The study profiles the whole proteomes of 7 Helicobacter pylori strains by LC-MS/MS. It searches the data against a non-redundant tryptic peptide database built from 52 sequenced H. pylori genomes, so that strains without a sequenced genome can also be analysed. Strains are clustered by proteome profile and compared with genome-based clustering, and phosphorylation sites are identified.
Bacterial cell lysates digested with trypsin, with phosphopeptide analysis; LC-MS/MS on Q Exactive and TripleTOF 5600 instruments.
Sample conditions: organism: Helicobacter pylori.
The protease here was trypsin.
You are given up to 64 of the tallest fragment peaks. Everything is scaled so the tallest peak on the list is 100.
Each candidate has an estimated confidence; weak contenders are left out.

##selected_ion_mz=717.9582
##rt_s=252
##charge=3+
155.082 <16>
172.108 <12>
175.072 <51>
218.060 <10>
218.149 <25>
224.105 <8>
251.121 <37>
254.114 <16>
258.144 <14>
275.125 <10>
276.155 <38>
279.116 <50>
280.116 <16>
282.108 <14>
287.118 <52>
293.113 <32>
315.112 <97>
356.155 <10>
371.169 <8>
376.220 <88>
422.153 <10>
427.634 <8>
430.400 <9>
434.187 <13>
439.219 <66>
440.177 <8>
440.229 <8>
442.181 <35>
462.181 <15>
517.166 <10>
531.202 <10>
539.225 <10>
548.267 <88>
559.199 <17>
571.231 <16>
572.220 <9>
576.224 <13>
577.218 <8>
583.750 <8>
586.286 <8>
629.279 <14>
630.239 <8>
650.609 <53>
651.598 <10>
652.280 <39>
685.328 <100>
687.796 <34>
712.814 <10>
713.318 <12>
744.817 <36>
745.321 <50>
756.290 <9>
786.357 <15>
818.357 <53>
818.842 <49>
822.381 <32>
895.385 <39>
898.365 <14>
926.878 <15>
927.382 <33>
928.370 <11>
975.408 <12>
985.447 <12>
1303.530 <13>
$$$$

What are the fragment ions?
685.328: y7; 315.112: int PGC[+57.0215]; 376.220: y4; 548.267: y6; 818.357: y15(2+); 650.609: y18(3+); 175.072: a2; 745.321: y14(2+) M+1; 652.280: y12(2+); 744.817: y14(2+); 687.796: y13(2+); 927.382: y17(2+) M+1; 822.381: y8; 926.878: y17(2+); 462.181: int PGC[+57.0215]F; 786.357: y15-CH4SO(2+); 282.108: b3-H2O; 898.365: y16(2+); 576.224: int PGC[+57.0215]FN; 1303.530: y12; 975.408: y18(2+); 985.447: y9; 713.318: y14-CH4SO(2+) M+1; 517.166: b5; 712.814: y14-CH4SO(2+)

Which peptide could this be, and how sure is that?
DSPGC[+57.0215]FNAGNM[+15.9949]YHHGDGATK
ID confidence: very high